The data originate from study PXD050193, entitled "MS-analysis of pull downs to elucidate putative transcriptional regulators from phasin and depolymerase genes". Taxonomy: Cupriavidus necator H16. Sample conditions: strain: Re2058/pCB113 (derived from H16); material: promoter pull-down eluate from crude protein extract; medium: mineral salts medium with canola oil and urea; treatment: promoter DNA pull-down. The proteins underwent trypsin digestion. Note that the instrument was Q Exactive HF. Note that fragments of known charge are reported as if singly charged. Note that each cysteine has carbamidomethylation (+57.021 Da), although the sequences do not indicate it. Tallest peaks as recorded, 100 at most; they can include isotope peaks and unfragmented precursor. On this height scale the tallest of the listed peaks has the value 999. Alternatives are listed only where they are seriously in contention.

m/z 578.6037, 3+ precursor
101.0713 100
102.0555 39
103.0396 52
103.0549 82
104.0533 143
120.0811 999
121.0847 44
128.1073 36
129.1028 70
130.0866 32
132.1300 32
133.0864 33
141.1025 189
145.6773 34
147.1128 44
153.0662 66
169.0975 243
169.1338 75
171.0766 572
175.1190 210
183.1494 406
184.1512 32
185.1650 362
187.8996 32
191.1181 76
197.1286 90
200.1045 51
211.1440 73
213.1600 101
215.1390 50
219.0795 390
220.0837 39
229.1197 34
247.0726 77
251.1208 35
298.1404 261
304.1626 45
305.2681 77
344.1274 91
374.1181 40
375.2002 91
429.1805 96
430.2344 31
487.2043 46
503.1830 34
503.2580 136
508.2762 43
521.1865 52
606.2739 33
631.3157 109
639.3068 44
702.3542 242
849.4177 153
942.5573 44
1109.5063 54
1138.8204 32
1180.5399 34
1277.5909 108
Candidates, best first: {"DMPIPAEMFAQQAER": "almost certain, 99%"}
Chemical formula: C74H116N20O24S2 | Calculated mass: 1732.7913 Da | Error: -1.2 ppm | Bond coverage: 12 of 14 | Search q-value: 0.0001 | From protein: Trigger factor (tig, Q0KBK5) | Location: 344-358 | Species: Cupriavidus necator
Ions assigned: immonium F at 120.0811, int PI-CO at 183.1494, a2 at 219.0795, int PAE at 298.1404, int PA at 169.0975, y6 at 702.3542, y1 at 175.1190, int PA-CO at 141.1025, y7 at 849.4177, immonium M at 104.0533, y4 at 503.2580, y5 at 631.3157, y11 at 1277.5909, immonium Q at 101.0713, int PAEM at 429.1805, b3 at 344.1274, y3 at 375.2002, b2 at 247.0726, int PI at 211.1440, y9 at 1109.5063, int AQ at 200.1045, y2 at 304.1626, y11++ at 639.3068, immonium F isotope at 121.0847, int PIPAE at 508.2762, immonium E at 102.0555, a2 isotope at 220.0837, y10 at 1180.5399, int PI-CO isotope at 184.1512